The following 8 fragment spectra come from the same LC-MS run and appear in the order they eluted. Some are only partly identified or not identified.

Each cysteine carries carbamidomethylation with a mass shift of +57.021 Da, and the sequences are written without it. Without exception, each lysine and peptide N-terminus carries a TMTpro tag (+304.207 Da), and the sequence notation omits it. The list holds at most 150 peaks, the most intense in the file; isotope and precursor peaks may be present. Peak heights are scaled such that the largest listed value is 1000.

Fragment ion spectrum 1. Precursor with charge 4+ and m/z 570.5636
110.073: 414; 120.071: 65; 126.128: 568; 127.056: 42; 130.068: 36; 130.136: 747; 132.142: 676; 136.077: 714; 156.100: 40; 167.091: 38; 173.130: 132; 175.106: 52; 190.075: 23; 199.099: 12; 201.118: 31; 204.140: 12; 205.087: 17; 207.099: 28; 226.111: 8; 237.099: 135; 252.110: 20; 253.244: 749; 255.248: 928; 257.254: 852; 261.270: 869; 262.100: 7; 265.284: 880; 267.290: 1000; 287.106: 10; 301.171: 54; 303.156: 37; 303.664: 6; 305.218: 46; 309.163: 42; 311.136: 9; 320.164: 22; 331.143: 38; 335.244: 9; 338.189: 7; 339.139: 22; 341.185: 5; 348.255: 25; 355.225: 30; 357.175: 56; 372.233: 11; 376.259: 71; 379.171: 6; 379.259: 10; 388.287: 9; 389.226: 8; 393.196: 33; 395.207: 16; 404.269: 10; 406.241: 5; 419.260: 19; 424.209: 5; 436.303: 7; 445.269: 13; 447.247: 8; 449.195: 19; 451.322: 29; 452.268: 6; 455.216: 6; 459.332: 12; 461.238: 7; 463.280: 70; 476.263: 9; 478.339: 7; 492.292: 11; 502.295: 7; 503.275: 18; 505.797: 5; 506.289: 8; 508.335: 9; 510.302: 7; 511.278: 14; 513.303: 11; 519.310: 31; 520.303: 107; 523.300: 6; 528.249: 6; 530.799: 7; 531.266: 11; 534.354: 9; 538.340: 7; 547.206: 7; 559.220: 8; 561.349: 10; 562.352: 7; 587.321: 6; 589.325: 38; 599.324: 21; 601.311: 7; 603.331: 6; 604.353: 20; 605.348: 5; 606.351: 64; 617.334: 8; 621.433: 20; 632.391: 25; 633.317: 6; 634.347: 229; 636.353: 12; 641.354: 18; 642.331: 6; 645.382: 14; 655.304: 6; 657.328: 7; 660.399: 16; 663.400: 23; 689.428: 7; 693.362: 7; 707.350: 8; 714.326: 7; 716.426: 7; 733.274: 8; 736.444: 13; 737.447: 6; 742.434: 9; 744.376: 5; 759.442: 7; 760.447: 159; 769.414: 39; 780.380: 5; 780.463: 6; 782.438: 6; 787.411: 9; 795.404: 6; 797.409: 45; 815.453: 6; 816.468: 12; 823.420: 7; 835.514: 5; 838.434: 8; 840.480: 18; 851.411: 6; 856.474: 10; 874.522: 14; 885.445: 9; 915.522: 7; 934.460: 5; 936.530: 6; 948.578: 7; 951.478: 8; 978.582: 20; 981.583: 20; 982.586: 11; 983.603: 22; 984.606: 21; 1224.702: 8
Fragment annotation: 451.322 [y1], 534.354 [y2], 663.400 [y3], 760.447 [y4], 506.289 [y6^2], 587.321 [y13^3], 376.259 [b1], 463.280 [b2], 520.303 [b3], 634.347 [b4], 797.409 [b5], 645.382 [y3-18], 742.434 [y4-18], 856.474 [y5-18], 445.269 [b2-18], 502.295 [b3-18], 780.380 [b5-17], 851.411 [b6-17], 951.478 [b7-18], 348.255 [a1], 606.351 [a4], 769.414 [a5], 339.139 [internal SHN], 110.073 [Imm-H], 136.077 [Imm-Y], 126.128 [reporter ion], 130.136 [reporter ion], 132.142 [reporter ion]
What it could be:
- ASGNYATVISHNPET(-18.01)K | 50%
- ASGNYATVISHNPE(-18.01)TK | 20%
Too few site-determining ions to place the modification firmly.

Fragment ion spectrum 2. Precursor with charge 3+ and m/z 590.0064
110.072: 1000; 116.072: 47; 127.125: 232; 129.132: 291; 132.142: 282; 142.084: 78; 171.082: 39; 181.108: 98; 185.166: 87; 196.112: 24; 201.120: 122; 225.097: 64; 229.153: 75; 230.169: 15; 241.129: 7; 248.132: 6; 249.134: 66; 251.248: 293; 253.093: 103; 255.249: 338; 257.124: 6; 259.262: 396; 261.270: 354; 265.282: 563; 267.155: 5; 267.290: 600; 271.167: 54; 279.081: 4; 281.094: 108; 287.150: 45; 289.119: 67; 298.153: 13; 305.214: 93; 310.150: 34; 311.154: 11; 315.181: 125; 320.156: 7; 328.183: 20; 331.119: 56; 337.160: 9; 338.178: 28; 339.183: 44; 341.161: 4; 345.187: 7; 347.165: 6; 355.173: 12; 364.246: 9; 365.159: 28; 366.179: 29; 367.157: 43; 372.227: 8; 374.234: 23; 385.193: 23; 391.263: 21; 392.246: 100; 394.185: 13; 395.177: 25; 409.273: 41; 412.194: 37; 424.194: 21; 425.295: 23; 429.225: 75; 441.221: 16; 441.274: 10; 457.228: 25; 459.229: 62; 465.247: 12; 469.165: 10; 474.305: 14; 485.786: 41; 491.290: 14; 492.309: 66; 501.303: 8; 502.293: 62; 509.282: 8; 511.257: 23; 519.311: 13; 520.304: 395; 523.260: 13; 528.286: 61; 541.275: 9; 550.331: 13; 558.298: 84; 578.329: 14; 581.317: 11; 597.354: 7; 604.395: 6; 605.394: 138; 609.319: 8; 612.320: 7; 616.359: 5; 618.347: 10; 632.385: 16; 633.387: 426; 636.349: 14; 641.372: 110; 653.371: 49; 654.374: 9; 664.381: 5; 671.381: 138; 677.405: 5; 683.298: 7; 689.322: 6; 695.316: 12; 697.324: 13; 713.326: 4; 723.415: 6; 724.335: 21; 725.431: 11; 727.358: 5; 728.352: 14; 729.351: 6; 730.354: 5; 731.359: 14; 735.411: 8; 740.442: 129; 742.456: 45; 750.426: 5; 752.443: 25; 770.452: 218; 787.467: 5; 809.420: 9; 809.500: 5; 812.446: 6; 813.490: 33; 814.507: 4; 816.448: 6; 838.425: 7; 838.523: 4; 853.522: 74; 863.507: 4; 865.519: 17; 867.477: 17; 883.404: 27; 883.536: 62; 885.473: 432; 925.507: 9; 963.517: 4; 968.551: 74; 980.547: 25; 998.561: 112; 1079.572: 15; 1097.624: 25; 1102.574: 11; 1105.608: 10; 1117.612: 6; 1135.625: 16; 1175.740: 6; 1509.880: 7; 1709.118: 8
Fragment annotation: 345.187 [y3], 459.229 [y5], 558.298 [y6], 671.381 [y7], 883.536 [y9], 1135.625 [y11], 392.246 [b1], 520.304 [b2], 633.387 [b3], 770.452 [b4], 885.473 [b5], 998.561 [b6], 1097.624 [b7], 241.129 [y2-17], 441.221 [y5-18], 541.275 [y6-17], 653.371 [y7-18], 865.519 [y9-18], 1117.612 [y11-18], 502.293 [b2-18], 616.359 [b3-17], 752.443 [b4-18], 980.547 [b6-18], 492.309 [a2], 605.394 [a3], 742.456 [a4], 366.179 [internal IHD], 465.247 [internal HDIV], 110.072 [Imm-H], 305.214 [tag ion], 127.125 [reporter ion], 129.132 [reporter ion], 132.142 [reporter ion], 654.374 [y7-18+i]
What it could be:
- SQIHDIVLVGGST(-18.01)R | 50%
- SQIHDIVLVGGS(-18.01)TR | 35%
Too few site-determining ions to place the modification firmly.

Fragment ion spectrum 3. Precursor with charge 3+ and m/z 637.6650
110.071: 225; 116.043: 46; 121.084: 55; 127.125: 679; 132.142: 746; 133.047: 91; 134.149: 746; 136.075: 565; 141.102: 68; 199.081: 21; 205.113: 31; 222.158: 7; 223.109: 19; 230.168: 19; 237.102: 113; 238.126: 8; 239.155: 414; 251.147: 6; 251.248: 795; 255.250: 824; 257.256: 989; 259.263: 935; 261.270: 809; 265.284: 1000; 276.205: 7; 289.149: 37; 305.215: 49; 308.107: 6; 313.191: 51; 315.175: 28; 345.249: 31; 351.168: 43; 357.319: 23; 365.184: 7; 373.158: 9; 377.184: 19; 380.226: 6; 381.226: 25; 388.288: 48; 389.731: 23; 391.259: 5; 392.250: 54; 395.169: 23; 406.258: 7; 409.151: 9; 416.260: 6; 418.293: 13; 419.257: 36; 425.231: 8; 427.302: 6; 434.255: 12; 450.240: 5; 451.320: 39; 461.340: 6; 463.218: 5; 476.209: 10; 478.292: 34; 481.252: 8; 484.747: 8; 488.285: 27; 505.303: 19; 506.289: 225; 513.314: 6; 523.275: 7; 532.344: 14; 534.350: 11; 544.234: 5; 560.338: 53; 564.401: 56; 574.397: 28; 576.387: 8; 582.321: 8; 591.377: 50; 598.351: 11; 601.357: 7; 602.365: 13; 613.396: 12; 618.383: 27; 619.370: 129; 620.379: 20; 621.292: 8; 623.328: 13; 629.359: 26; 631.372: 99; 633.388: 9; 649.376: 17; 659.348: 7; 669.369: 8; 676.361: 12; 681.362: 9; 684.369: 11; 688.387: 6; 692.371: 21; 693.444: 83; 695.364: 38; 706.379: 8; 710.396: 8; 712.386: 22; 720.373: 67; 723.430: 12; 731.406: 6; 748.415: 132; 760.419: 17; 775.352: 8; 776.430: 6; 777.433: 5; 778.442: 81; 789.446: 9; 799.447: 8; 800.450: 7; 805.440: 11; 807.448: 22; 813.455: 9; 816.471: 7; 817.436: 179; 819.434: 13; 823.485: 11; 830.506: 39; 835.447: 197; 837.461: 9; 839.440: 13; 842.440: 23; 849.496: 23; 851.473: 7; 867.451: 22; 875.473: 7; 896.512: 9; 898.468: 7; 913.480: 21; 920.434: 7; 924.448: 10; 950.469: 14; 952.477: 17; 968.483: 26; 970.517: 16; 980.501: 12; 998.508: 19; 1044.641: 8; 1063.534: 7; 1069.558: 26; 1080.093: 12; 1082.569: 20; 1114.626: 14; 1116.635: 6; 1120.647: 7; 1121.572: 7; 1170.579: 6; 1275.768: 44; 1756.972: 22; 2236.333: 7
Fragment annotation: 451.320 [y1], 598.351 [y2], 695.364 [y3], 842.440 [y4], 913.480 [y5], 419.257 [b1], 506.289 [b2], 619.370 [b3], 748.415 [b4], 835.447 [b5], 998.508 [b6], 1069.558 [b7], 631.372 [y3-64], 778.442 [y4-64], 601.357 [b3-18], 817.436 [b5-18], 980.501 [b6-18], 391.259 [a1], 478.292 [a2], 591.377 [a3], 807.448 [a5], 970.517 [a6], 136.075 [Imm-Y], 305.215 [tag ion], 127.125 [reporter ion], 132.142 [reporter ion], 134.149 [reporter ion], 620.379 [b3+i]
What it could be:
- NSLESYAFN(-17.03)M(+15.99)K | 70%

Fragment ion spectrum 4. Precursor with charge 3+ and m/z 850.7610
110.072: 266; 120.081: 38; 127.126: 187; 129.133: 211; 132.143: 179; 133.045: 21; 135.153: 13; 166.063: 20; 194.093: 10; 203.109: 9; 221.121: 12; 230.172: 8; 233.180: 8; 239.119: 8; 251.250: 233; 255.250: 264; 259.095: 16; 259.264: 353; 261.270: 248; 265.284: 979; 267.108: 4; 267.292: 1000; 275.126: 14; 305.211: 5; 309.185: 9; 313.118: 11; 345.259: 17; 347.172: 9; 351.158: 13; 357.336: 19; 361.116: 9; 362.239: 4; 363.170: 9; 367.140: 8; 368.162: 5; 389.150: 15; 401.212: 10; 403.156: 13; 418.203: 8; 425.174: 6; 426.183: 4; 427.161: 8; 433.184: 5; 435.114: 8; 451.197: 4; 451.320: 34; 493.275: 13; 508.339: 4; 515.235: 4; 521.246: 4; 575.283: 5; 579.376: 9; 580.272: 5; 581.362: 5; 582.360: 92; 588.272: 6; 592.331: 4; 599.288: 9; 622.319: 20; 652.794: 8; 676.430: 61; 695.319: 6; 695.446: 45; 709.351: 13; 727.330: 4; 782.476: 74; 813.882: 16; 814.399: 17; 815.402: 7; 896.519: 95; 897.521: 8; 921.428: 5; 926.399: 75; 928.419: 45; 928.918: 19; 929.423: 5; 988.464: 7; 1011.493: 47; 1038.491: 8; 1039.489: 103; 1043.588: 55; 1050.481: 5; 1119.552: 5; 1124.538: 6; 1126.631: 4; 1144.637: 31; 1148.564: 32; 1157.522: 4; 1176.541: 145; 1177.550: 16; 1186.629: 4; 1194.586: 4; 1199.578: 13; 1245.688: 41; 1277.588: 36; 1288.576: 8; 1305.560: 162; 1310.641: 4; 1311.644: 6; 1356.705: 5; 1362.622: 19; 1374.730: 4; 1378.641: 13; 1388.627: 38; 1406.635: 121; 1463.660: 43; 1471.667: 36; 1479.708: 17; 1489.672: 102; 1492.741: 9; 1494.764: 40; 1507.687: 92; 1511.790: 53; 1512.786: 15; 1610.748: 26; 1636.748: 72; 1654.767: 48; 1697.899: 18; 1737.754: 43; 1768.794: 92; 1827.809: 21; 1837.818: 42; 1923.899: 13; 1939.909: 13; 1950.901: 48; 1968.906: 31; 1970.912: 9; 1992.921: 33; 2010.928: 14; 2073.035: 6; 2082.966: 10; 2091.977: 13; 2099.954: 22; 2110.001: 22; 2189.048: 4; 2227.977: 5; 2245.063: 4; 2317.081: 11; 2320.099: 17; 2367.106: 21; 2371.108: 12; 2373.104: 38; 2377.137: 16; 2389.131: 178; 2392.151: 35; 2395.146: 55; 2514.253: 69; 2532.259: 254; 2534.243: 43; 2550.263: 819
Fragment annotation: 451.320 [y1], 582.360 [y2], 695.446 [y3], 782.476 [y4], 896.519 [y5], 1043.588 [y6], 1144.637 [y7], 1245.688 [y8], 1374.730 [y9], 1511.790 [y10], 2189.048 [y16], 362.239 [b1], 493.275 [b2], 622.319 [b3], 709.351 [b4], 926.399 [b6], 1039.489 [b7], 1176.541 [b8], 1406.635 [b10], 1507.687 [b11], 1654.767 [b12], 1768.794 [b13], 928.419 [b14^2], 1968.906 [b15], 2099.954 [b16], 1050.481 [b16^2], 1126.631 [y7-18], 1356.705 [y9-18], 1494.764 [y10-17], 1388.627 [b10-18], 1489.672 [b11-18], 1636.748 [b12-18], 1837.818 [b14-18], 1950.901 [b15-18], 1011.493 [a7], 1378.641 [a10], 2550.263 [p], 110.072 [Imm-H], 120.081 [Imm-F], 127.126 [reporter ion], 129.133 [reporter ion], 132.143 [reporter ion], 135.153 [reporter ion], 897.521 [y5+i], 928.918 [b14^2+i], 929.423 [b14^2+2i], 1177.550 [b8+i], 1512.786 [y10+i]
What it could be:
- GMESCGIHETTFNSIMK | 99%
Chemical formula: C96[13C]14H178N24[15N]4O34S3
Calculated mass: 2549.2573 Da
Matched intensity: 41%
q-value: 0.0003
Termini: one end was not made by the enzyme

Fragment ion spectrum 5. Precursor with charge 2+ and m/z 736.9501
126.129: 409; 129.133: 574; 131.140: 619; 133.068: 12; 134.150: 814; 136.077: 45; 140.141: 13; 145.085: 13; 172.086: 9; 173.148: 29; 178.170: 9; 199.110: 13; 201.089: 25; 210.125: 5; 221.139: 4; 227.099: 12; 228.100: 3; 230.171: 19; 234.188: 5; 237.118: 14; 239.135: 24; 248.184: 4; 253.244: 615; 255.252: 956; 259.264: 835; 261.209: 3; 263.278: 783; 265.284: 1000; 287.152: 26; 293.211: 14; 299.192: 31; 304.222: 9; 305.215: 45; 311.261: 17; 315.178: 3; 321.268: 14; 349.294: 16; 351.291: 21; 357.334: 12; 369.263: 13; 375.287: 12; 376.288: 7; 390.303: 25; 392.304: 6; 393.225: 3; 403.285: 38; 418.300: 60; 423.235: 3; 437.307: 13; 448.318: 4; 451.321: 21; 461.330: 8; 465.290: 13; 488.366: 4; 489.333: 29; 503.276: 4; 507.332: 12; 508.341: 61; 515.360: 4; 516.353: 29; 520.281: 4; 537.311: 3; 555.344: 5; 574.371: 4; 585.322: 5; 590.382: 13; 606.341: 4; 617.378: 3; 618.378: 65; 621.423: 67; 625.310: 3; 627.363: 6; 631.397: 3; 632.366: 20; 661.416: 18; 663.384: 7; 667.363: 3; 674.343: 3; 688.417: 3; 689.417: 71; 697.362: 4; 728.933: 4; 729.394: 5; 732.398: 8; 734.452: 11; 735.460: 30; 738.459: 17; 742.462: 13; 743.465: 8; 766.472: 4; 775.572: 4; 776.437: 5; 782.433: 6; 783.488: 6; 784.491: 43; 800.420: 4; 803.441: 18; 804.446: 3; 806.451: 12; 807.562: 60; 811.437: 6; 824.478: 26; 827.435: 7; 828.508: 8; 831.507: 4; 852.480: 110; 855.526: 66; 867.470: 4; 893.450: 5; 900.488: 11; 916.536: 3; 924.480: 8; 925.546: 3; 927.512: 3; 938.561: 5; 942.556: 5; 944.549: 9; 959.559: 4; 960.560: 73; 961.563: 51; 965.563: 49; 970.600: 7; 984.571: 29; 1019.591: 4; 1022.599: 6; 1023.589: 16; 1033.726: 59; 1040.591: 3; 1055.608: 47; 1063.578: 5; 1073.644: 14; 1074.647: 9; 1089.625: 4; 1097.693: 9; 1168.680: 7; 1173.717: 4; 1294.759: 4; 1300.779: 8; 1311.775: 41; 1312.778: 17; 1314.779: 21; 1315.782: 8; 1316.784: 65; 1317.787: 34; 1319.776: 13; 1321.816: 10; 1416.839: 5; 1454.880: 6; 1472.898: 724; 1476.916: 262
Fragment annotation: 451.321 [y1], 508.341 [y2], 621.423 [y3], 784.491 [y4], 855.526 [y5], 984.571 [y6], 1055.608 [y7], 418.300 [b1], 489.333 [b2], 618.378 [b3], 689.417 [b4], 852.480 [b5], 965.563 [b6], 390.303 [a1], 590.382 [a3], 1472.898 [p], 136.077 [Imm-Y], 305.215 [tag ion], 126.129 [reporter ion], 129.133 [reporter ion], 131.140 [reporter ion], 134.150 [reporter ion]
What it could be:
- IAEAYLGK | 90%
Chemical formula: C56[13C]14H115N11[15N]4O18
Calculated mass: 1471.8896 Da
Matched intensity: 40%
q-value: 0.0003
Termini: one end was not made by the enzyme

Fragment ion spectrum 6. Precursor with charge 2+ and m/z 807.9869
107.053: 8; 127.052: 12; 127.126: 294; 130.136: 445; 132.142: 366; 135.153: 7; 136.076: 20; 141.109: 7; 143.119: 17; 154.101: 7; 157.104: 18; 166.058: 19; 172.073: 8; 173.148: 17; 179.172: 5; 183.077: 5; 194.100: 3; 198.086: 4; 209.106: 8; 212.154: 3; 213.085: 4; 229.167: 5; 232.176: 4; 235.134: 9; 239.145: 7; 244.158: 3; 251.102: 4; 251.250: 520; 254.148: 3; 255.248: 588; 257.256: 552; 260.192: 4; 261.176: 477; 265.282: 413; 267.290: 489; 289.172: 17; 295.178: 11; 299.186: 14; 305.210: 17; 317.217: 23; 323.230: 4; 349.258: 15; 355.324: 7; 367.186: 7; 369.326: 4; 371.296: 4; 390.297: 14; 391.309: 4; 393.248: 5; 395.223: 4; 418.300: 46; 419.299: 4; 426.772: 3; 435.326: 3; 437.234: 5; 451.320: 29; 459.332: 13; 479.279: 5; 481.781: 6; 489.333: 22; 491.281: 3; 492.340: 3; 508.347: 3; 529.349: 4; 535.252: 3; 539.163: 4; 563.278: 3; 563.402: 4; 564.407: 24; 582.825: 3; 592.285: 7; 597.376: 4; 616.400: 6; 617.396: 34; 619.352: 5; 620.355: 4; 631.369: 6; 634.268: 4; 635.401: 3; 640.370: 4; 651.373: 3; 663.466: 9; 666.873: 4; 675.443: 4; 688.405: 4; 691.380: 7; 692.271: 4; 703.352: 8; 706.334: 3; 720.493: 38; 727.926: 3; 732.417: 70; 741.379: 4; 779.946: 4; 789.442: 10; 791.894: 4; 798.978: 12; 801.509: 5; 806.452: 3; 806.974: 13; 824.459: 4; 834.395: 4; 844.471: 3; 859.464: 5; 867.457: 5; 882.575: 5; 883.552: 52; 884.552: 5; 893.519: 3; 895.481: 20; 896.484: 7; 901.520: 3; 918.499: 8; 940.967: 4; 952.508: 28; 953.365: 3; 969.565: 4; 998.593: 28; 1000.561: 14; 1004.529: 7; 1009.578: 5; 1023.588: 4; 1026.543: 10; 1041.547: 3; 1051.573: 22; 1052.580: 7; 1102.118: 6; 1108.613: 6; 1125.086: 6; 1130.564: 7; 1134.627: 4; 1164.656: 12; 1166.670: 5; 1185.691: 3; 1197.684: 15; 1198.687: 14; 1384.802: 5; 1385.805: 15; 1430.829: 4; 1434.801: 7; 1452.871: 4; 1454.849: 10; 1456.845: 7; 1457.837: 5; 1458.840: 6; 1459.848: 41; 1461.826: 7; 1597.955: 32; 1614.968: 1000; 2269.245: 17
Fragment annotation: 451.320 [y1], 564.407 [y2], 663.466 [y3], 720.493 [y4], 883.552 [y5], 998.593 [y6], 1197.684 [y8], 418.300 [b1], 489.333 [b2], 617.396 [b3], 732.417 [b4], 895.481 [b5], 952.508 [b6], 1051.573 [b7], 1164.656 [b8], 491.281 [y6-17^2], 1108.613 [y7-18], 390.297 [a1], 798.978 [p-18^2], 1614.968 [p], 136.076 [Imm-Y], 127.126 [reporter ion], 130.136 [reporter ion], 132.142 [reporter ion], 135.153 [reporter ion], 419.299 [b1+i], 884.552 [y5+i], 896.484 [b5+i], 1052.580 [b7+i], 1198.687 [y8+i]
What it could be:
- IAQDYGVLK | 90%
Chemical formula: C62[13C]14H125N13[15N]4O20
Calculated mass: 1613.9638 Da
Matched intensity: 41%
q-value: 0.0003
Termini: one end was not made by the enzyme

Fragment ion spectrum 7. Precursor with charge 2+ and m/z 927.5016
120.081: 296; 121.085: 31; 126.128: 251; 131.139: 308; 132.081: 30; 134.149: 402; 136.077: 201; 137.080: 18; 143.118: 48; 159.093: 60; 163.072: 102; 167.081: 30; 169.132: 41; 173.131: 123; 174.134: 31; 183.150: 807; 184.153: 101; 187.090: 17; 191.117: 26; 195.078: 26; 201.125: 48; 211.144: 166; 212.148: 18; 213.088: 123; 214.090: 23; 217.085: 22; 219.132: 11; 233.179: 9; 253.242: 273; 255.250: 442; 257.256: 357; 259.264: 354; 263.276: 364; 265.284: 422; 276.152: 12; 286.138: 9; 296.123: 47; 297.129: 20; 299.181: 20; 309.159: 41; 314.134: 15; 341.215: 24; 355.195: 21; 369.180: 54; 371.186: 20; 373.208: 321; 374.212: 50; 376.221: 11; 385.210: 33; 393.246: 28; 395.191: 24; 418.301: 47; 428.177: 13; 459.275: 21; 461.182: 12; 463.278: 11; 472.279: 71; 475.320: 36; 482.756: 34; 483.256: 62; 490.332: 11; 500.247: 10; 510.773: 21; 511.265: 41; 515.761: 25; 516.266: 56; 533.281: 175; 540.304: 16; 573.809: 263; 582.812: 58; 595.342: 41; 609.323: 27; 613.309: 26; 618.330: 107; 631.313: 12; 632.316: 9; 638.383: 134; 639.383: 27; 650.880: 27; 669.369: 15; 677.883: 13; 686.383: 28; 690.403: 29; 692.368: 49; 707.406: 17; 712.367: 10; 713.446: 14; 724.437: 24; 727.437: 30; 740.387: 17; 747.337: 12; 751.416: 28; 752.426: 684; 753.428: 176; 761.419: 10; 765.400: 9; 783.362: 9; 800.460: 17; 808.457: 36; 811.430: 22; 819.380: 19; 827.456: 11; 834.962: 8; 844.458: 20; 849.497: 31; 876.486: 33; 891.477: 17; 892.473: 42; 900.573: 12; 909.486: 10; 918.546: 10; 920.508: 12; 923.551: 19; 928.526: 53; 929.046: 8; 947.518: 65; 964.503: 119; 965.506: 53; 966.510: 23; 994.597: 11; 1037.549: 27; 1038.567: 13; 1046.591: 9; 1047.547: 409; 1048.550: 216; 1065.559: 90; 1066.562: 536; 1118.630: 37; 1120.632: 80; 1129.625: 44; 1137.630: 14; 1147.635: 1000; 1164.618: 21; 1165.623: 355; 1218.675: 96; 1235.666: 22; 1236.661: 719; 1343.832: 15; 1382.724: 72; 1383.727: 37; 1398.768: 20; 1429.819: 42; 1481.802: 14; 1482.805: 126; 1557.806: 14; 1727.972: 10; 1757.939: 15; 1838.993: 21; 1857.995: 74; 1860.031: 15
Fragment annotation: 163.072 [y2], 276.152 [y3], 373.208 [y4], 472.279 [y5], 418.301 [b1], 475.320 [b2], 638.383 [b3], 752.426 [b4], 964.503 [b6], 1065.559 [b7], 1164.618 [b8], 1235.666 [b9], 1382.724 [b10], 1481.802 [b11], 355.195 [y4-18], 1047.547 [b7-18], 296.123 [internal PDT-18], 314.134 [internal PDT], 428.177 [internal NPDT], 631.313 [internal PDTVAF], 120.081 [Imm-F], 136.077 [Imm-Y], 126.128 [reporter ion], 131.139 [reporter ion], 134.149 [reporter ion], 121.085 [Imm-F+i], 137.080 [Imm-Y+i], 297.129 [internal PDT-18+i], 374.212 [y4+i], 632.316 [internal PDTVAF+i], 639.383 [b3+i], 753.428 [b4+i], 965.506 [b6+i], 966.510 [b6+2i], 1048.550 [b7-18+i], 1383.727 [b10+i]
What it could be:
- IGYNPDTVAFVPISG | 99%
Chemical formula: C80[13C]7H133N17[15N]2O25
Calculated mass: 1852.9896 Da
Matched intensity: 32%
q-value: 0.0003
Termini: one end was not made by the enzyme

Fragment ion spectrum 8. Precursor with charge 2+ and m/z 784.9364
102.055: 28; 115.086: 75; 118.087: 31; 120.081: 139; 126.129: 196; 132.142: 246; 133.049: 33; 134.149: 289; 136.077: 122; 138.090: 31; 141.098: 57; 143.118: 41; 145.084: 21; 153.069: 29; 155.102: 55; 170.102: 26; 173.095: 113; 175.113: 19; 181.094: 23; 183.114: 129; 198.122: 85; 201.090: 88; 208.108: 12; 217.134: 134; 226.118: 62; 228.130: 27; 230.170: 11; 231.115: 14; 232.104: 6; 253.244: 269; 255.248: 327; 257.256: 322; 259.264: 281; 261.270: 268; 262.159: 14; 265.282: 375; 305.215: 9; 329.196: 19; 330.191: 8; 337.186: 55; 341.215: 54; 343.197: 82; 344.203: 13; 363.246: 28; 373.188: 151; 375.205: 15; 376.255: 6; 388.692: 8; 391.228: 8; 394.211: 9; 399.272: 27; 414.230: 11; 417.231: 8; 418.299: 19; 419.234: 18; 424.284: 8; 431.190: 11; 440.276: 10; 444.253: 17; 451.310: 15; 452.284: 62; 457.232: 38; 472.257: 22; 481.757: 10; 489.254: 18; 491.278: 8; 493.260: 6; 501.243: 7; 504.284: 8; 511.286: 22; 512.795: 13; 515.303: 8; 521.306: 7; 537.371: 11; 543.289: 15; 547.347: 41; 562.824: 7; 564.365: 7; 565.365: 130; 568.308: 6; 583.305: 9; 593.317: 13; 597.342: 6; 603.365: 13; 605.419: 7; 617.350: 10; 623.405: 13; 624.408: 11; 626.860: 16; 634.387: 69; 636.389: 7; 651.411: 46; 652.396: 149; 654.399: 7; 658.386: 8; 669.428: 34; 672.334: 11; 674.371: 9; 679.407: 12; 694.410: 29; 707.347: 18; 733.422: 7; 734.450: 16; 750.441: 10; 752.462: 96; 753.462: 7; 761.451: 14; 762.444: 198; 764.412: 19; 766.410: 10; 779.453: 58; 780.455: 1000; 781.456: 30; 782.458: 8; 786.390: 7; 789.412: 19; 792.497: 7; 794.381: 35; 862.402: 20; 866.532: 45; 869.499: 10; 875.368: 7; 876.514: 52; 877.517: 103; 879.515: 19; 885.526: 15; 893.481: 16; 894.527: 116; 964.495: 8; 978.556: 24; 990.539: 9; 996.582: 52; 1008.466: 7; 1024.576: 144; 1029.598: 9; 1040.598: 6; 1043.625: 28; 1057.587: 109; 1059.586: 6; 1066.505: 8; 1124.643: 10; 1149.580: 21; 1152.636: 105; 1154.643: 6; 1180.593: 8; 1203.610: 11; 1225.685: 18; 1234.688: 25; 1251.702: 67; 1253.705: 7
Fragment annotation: 118.087 [y1], 417.231 [y4], 789.412 [y7], 452.284 [b1], 565.365 [b2], 652.396 [b3], 780.455 [b4], 1024.576 [b6], 1152.636 [b7], 1251.702 [b8], 634.387 [b3-18], 762.444 [b4-18], 424.284 [a1], 537.371 [a2], 752.462 [a4], 996.582 [a6], 1124.643 [a7], 373.188 [internal QPF], 472.257 [internal PFQV], 501.243 [internal QPFQ], 543.289 [internal PFQVA], 672.334 [internal PFQVAE], 102.055 [Imm-E], 120.081 [Imm-F], 305.215 [tag ion], 126.129 [reporter ion], 132.142 [reporter ion], 134.149 [reporter ion], 753.462 [a4+i], 781.456 [b4+i], 782.458 [b4+2i]
What it could be:
- FLSQPFQVAEV | 99%
Chemical formula: C68[13C]7H114N14[15N]2O20
Calculated mass: 1567.8571 Da
Matched intensity: 41%
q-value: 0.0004
Termini: one end was not made by the enzyme

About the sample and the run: This sample is of Cricetulus griseus origin. Protease: trypsin. These spectra were measured on timsTOF Pro.